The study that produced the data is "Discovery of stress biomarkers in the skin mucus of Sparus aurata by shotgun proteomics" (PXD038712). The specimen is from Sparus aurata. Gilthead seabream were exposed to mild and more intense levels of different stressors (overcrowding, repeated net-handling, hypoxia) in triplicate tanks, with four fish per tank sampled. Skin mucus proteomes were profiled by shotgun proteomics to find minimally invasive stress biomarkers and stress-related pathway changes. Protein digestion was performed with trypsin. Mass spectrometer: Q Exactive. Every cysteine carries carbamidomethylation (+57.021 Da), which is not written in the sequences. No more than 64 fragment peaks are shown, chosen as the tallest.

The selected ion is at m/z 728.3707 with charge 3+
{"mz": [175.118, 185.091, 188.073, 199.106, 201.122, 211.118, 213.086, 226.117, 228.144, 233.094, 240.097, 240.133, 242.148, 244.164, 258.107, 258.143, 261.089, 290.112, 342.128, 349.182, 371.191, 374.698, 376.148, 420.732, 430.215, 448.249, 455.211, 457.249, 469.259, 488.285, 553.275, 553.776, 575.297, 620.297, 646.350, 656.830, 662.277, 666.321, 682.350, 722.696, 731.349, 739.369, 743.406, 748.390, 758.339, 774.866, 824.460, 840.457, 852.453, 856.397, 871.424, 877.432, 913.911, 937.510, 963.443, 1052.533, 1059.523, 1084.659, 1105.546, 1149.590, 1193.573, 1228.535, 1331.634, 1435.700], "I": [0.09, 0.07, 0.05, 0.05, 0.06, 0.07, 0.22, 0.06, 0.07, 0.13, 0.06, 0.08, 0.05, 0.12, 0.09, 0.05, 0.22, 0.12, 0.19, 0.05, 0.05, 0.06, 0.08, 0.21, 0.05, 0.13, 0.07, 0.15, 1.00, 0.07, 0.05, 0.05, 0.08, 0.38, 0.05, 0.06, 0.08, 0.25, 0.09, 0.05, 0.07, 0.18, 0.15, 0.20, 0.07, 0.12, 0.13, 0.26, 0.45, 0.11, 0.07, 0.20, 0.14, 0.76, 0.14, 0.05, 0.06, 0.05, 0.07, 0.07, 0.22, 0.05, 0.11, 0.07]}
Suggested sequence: ARPLEDGLPEDIEKGDVSSR (confidence 99%)
Modified residues: none
Theoretical neutral mass: 2182.0866 Da
Precursor error: +1.7 ppm
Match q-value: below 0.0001
Precursor neutral mass: 2182.090 Da
Order not shown by the fragments: A1-R2, P3-D6, P9-E10, G15-D16
Peak labels: 852.453 = b8; 620.297 = y6; 666.321 = y12^2; 1193.573 = b11; 748.390 = y7; 877.432 = y8; 342.128 = int. PED; 739.369 = b7; 824.460 = a8; 448.249 = y4; 1331.634 = y12; 682.350 = b6; 175.118 = y1; 1435.700 = b13; 211.118 = b2-NH3; 1105.546 = y10; 455.211 = int. PLED; 228.144 = b2; 374.698 = y7^2; 722.696 = prec-NH3^3; 553.776 = y10^2 M+1; 553.275 = y10^2; 349.182 = y3; 430.215 = y8-H2O^2
Likely also present: GSYPDPPPSAPFPK (2+, m/z 728.86): 244.164 = y2; 488.285 = y4; 646.350 = y6; 743.406 = y7; 840.457 = y8; 937.510 = y9; 1052.533 = y10; 1149.590 = y11